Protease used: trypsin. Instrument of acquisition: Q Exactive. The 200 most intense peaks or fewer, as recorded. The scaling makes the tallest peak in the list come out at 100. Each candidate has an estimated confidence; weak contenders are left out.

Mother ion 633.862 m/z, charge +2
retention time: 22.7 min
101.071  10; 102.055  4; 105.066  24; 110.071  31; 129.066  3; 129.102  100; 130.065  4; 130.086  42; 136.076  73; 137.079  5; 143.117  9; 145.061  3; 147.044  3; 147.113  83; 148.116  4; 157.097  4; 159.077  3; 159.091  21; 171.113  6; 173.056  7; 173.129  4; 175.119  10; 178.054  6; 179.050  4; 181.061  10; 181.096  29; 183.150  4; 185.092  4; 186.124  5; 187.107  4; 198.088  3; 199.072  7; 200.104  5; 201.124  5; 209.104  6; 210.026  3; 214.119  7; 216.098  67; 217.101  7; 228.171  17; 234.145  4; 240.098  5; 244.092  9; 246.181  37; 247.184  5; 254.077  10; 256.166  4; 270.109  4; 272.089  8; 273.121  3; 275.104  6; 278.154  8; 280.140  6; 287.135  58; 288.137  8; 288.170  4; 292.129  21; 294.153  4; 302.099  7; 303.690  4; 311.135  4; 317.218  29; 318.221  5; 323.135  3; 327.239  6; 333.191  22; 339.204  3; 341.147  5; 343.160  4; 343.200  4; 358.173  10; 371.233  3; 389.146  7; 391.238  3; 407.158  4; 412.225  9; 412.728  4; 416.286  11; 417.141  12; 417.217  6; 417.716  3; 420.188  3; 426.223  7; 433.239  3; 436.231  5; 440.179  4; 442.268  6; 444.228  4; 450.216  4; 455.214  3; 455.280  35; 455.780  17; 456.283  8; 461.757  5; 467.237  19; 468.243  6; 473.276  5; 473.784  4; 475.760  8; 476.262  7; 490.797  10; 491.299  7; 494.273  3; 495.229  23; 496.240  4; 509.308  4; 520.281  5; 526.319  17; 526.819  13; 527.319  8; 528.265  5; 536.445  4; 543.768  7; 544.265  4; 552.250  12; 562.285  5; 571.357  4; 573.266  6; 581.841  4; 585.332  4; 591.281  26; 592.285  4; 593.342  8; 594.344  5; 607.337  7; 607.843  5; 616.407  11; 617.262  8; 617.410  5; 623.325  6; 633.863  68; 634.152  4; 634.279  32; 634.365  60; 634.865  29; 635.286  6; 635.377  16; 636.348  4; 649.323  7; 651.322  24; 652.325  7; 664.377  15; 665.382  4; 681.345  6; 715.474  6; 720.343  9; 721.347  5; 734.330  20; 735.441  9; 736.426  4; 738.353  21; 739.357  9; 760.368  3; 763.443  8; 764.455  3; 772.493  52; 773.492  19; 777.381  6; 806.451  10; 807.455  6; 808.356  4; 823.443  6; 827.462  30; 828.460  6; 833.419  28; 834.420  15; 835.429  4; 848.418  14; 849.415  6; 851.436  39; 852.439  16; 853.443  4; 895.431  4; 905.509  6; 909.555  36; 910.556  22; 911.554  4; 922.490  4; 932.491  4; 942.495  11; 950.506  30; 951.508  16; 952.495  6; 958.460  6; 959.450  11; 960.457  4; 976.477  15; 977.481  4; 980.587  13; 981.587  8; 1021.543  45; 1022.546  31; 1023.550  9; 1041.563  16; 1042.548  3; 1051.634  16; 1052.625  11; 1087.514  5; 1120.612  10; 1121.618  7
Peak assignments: 101.071 = Imm-Q | 110.071 = Imm-H | 129.102 = y1-H2O | 130.086 = y1-NH3 | 143.117 = internal VA-CO | 147.113 = y1 | 148.116 = y1 isotope | 157.097 = internal GV | 171.113 = internal VA | 173.129 = internal SI-CO | 187.107 = internal VS | 198.088 = b2-H2O | 199.072 = b2-NH3 | 200.104 = internal QA | 201.124 = internal SI | 209.104 = internal AH | 216.098 = b2 | 217.101 = b2 isotope | 228.171 = y2-H2O | 246.181 = y2 | 247.184 = y2 isotope | 270.109 = b3-NH3 | 280.140 = internal AAH | 287.135 = b3 | 288.137 = b3 isotope | 317.218 = y3 | 318.221 = y3 isotope | 341.147 = b4-NH3 | 358.173 = b4 | 416.286 = y4 | 417.217 = b9-H2O++ | 417.716 = b9-H2O++ isotope | 426.223 = b9++ | 455.280 = y9++ | 455.780 = y9++ isotope | 456.283 = y9++ 2nd isotope | 467.237 = a5 | 468.243 = a5 isotope | 475.760 = b10++ | 476.262 = b10++ isotope | 490.797 = y10++ | 491.299 = y10++ isotope | 495.229 = b5 | 526.319 = y11++ | 526.819 = y11++ isotope | 527.319 = y11++ 2nd isotope | 552.250 = b6 | 616.407 = y6 | 617.410 = y6 isotope | 623.325 = a7 | 633.863 = parent++ | 634.365 = parent++ isotope | 634.865 = parent++ 2nd isotope | 651.322 = b7 | 652.325 = b7 isotope | 715.474 = y7 | 720.343 = b8-H2O | 721.347 = b8-H2O isotope | 738.353 = b8 | 739.357 = b8 isotope | 772.493 = y8 | 773.492 = y8 isotope | 823.443 = a9 | 833.419 = b9-H2O | 834.420 = b9-H2O isotope | 835.429 = b9-H2O 2nd isotope | 851.436 = b9 | 852.439 = b9 isotope | 853.443 = b9 2nd isotope | 909.555 = y9 | 910.556 = y9 isotope | 911.554 = y9 2nd isotope | 932.491 = b10-H2O | 950.506 = b10 | 951.508 = b10 isotope | 980.587 = y10 | 981.587 = y10 isotope | 1021.543 = b11 | 1022.546 = b11 isotope | 1023.550 = b11 2nd isotope | 1051.634 = y11 | 1120.612 = b12 | 1121.618 = b12 isotope
Best match: SQAAHGVSIVAVK - very high, 99%
Modified residues: none; Molecular formula: C55H95N17O17; Monoisotopic mass: 1265.7092 Da; Bonds covered: 11 of 12; Observed mass: 1265.709 Da